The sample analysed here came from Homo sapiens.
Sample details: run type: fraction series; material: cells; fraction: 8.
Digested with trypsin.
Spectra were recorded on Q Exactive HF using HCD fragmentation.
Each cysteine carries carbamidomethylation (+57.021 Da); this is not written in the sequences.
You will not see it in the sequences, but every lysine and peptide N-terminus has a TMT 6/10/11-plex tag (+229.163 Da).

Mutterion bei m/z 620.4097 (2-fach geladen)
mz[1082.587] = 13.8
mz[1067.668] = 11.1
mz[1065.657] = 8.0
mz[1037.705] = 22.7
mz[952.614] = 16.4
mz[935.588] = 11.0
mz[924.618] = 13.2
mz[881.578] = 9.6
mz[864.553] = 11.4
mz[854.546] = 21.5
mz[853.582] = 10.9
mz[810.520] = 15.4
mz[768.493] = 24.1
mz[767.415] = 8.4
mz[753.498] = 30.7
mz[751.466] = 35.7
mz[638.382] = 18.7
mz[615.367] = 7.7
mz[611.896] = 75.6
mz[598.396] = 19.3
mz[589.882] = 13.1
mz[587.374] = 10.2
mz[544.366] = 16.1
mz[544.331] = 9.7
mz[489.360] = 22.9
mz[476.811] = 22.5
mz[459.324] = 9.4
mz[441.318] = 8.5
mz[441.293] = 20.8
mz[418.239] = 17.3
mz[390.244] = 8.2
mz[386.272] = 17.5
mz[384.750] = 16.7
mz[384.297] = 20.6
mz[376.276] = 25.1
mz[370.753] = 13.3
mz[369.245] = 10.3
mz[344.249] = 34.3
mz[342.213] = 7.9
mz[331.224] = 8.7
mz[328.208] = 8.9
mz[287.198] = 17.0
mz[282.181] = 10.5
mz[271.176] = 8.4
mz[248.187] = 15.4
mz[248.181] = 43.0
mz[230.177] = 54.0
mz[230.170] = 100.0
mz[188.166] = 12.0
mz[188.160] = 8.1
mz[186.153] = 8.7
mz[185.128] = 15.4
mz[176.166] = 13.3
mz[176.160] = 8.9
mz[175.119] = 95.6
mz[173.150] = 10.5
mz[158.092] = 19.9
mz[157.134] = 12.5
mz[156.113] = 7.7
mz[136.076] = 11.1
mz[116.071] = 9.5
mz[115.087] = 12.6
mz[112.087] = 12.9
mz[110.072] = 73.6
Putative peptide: RTPALIALR (firm)
Molecular formula: C53[13C]4H103N16[15N]O13
Bonds covered: 7 of 8
Neutral mass: 1238.805 Da
Order taken from the database: P3-A4
Peak assignments: 230.17 = intact tag | 175.12 = y1 | 611.90 = precursor-NH3++ | 751.47 = b5-NH3 | 753.50 = y7 | 768.49 = b5 | 476.81 = b7++ | 854.55 = y8 | 441.29 = b6++ | 158.09 = y1-NH3 | 638.38 = b4-NH3 | 386.27 = b1 | 384.75 = b5++ | 952.61 = b7 | 924.62 = a7 | 112.09 = Imm-R-NH3 | 864.55 = b6-NH3 | 935.59 = b7-NH3 | 853.58 = a6 | 282.18 = internal-PAL | 881.58 = b6 | 459.32 = a2 | 328.21 = b4++ | 271.18 = y2-NH3 | 342.21 = y3-NH3